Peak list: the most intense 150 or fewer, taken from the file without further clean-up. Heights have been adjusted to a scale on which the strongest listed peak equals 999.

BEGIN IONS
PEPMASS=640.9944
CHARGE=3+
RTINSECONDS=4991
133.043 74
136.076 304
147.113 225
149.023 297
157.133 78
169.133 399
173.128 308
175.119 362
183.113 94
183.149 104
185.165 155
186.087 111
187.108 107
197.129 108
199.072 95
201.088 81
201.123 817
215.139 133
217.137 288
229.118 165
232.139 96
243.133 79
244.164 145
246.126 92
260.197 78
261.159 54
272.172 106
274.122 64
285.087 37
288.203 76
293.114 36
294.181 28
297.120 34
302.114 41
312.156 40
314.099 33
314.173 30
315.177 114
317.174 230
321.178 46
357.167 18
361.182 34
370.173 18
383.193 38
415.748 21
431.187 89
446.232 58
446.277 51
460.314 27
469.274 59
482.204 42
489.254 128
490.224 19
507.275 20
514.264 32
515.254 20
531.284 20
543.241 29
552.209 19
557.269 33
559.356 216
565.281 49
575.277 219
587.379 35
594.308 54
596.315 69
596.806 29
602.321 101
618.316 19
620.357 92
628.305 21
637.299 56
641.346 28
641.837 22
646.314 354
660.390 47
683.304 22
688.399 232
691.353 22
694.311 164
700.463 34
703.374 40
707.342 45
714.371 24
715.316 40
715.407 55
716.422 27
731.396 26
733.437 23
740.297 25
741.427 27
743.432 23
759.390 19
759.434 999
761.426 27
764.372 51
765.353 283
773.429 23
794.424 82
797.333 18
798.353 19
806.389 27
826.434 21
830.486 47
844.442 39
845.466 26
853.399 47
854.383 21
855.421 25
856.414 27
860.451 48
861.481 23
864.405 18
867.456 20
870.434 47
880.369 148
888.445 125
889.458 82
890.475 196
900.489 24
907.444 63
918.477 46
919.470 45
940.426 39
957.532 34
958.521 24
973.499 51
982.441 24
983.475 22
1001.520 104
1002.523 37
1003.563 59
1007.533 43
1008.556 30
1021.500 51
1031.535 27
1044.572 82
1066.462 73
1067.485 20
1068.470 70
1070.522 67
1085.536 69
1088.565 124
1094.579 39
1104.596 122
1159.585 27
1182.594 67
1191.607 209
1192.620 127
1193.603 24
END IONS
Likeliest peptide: SIVDESVPSFSNASTRPK
Confidence: 0.90
Molecular formula: C82H133N23O30
Theoretical neutral mass: 1919.9589 Da
Mass error: +1.3 ppm
Matched intensity: 16%
Bonds covered: 8 of 17
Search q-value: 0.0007
Observed mass: 1919.961 Da
Residues the ladder does not order: S1-I2, V3-V7, N12-R16
Fragment matches: 147.113 -> y1 | 173.128 -> a2 | 183.113 -> b2-18 | 201.123 -> b2 | 244.164 -> y2 | 596.315 -> y11^2 | 773.429 -> y7 | 860.451 -> y8 | 1007.533 -> y9 | 1094.579 -> y10 | 1191.607 -> y11 | 1192.620 -> y11 M+1

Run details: This sample is of Schistosoma mansoni origin. Recorded for this sample: material: male posterior third (back end); time: adult, 45 days after mouse infection; sex: male. Enzyme: trypsin.